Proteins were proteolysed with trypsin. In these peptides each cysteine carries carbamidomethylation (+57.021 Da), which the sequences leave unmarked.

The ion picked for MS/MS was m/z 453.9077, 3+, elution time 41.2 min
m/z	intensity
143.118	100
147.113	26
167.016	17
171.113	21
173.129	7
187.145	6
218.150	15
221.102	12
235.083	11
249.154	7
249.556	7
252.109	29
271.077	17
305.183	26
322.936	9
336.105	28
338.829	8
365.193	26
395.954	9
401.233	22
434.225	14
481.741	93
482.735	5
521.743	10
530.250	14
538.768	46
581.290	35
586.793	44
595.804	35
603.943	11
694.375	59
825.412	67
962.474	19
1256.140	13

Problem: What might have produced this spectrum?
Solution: GLINHMLFESAK
How sure: confident

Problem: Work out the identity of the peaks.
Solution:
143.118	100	a2
147.113	26	y1
167.016	17	unknown
171.113	21	b2
173.129	7	unknown
187.145	6	unknown
218.150	15	y2
221.102	12	unknown
235.083	11	unknown
249.154	7	unknown
249.556	7	unknown
252.109	29	int NH
271.077	17	unknown
305.183	26	y3
322.936	9	unknown
336.105	28	unknown
338.829	8	unknown
365.193	26	int INH
395.954	9	unknown
401.233	22	unknown
434.225	14	y4
481.741	93	y8++
482.735	5	unknown
521.743	10	unknown
530.250	14	y9-NH3++
538.768	46	y9++
581.290	35	y5
586.793	44	y10-NH3++
595.804	35	unknown
603.943	11	unknown
694.375	59	y6
825.412	67	y7
962.474	19	y8
1256.140	13	unknown

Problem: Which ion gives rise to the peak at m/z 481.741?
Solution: The identity of the m/z 481.741 peak is y8++: the last 8 residues (HMLFESAK), charge 2+.